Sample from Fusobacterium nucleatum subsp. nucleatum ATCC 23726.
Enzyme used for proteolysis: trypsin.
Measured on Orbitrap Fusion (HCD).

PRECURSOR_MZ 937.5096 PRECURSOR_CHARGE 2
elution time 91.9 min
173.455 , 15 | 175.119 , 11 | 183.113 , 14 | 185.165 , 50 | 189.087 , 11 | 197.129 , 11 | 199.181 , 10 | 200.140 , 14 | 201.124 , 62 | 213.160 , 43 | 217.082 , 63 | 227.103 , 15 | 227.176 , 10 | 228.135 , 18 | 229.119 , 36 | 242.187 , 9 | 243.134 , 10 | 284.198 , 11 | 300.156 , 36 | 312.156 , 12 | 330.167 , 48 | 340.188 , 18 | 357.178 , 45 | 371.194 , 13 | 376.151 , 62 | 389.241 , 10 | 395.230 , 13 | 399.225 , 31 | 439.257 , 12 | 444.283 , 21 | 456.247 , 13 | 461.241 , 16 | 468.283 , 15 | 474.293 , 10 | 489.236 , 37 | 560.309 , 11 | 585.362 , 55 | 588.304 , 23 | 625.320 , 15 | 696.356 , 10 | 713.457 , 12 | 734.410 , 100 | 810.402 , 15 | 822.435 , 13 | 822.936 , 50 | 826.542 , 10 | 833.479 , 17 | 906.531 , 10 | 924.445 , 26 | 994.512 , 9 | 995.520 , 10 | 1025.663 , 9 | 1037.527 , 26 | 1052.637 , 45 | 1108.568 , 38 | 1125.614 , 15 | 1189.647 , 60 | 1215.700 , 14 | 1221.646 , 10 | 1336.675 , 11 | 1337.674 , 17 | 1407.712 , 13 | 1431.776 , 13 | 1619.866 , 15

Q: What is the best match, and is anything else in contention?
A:
1. SEILSEYPELKPVLEK | very strong, 99%

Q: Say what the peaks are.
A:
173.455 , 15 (unassigned) | 175.119 , 11 (unassigned) | 183.113 , 14 (unassigned) | 185.165 , 50 (unassigned) | 189.087 , 11 (a2) | 197.129 , 11 (unassigned) | 199.181 , 10 (unassigned) | 200.140 , 14 (unassigned) | 201.124 , 62 (unassigned) | 213.160 , 43 (unassigned) | 217.082 , 63 (b2) | 227.103 , 15 (unassigned) | 227.176 , 10 (unassigned) | 228.135 , 18 (unassigned) | 229.119 , 36 (unassigned) | 242.187 , 9 (unassigned) | 243.134 , 10 (unassigned) | 284.198 , 11 (unassigned) | 300.156 , 36 (unassigned) | 312.156 , 12 (b3-18) | 330.167 , 48 (b3) | 340.188 , 18 (unassigned) | 357.178 , 45 (unassigned) | 371.194 , 13 (unassigned) | 376.151 , 62 (unassigned) | 389.241 , 10 (y3) | 395.230 , 13 (unassigned) | 399.225 , 31 (unassigned) | 439.257 , 12 (unassigned) | 444.283 , 21 (unassigned) | 456.247 , 13 (unassigned) | 461.241 , 16 (unassigned) | 468.283 , 15 (unassigned) | 474.293 , 10 (unassigned) | 489.236 , 37 (unassigned) | 560.309 , 11 (unassigned) | 585.362 , 55 (y5) | 588.304 , 23 (unassigned) | 625.320 , 15 (unassigned) | 696.356 , 10 (unassigned) | 713.457 , 12 (y6) | 734.410 , 100 (unassigned) | 810.402 , 15 (unassigned) | 822.435 , 13 (unassigned) | 822.936 , 50 (unassigned) | 826.542 , 10 (y7) | 833.479 , 17 (unassigned) | 906.531 , 10 (unassigned) | 924.445 , 26 (unassigned) | 994.512 , 9 (unassigned) | 995.520 , 10 (unassigned) | 1025.663 , 9 (unassigned) | 1037.527 , 26 (unassigned) | 1052.637 , 45 (y9) | 1108.568 , 38 (unassigned) | 1125.614 , 15 (unassigned) | 1189.647 , 60 (unassigned) | 1215.700 , 14 (y10) | 1221.646 , 10 (unassigned) | 1336.675 , 11 (unassigned) | 1337.674 , 17 (unassigned) | 1407.712 , 13 (unassigned) | 1431.776 , 13 (y12) | 1619.866 , 15 (unassigned)

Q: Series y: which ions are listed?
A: y3, y5, y6, y7, y9, y10 and y12.

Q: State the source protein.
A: ABC transporter, substrate-binding protein, QAT family (proWX, D5RDI0), residues 457 to 472.